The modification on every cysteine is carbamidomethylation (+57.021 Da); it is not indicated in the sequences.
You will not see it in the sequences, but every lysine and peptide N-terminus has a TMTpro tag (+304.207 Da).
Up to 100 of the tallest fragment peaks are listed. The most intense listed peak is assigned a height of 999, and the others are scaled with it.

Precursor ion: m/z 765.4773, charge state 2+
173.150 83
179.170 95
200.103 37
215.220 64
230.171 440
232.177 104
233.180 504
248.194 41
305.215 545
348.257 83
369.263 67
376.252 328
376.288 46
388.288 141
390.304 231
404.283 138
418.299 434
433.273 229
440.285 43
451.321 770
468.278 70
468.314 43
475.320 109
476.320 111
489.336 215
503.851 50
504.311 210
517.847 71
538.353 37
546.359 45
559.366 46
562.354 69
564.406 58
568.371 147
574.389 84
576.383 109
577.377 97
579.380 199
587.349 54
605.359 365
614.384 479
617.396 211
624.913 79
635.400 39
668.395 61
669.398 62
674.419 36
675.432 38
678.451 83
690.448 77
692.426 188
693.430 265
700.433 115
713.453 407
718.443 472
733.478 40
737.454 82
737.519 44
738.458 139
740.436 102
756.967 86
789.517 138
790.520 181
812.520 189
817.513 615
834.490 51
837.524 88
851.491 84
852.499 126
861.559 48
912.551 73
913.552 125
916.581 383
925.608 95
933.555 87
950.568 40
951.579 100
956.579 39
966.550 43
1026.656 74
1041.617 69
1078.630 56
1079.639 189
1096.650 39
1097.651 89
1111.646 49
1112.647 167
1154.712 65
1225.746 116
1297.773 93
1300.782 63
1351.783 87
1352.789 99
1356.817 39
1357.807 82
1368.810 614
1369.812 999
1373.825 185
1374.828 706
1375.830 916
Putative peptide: AGATLVVYK
Conf.: 90%
Also possible: n/a
PTMs: only the fixed ones
Monoisotopic mass: 1528.9474 Da
Cleavages seen: 8 of 8
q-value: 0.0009
Source protein: F-box only protein 42 (FBXO42, Q6P3S6)
Location: 175-183
Protein's organism: Homo sapiens
Observed mass: 1528.940 Da
Assigned peaks: 305.215 (whole tag), 348.257 (a1), 376.252 (b1), 433.273 (b2), 451.321 (y1), 476.320 (a3), 504.311 (b3), 587.349 (b4-H2O), 605.359 (b4), 614.384 (y2), 690.448 (a5), 700.433 (b5-H2O), 713.453 (y3), 718.443 (b5), 756.967 (precursor-NH3++), 789.517 (a6), 812.520 (y4), 817.513 (b6), 916.581 (b7), 925.608 (y5), 1026.656 (y6), 1079.639 (b8), 1154.712 (y8)

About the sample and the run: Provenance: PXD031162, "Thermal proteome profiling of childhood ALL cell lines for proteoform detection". The biological source of the sample is Homo sapiens. Conditions of this sample: material: cells; health: childhood B cell precursor acute lymphoblastic leukemia; extract: soluble protein after heat treatment; fraction: 56. Peptides were generated by digestion with trypsin. Which instrument and fragmentation? Q Exactive HF and HCD.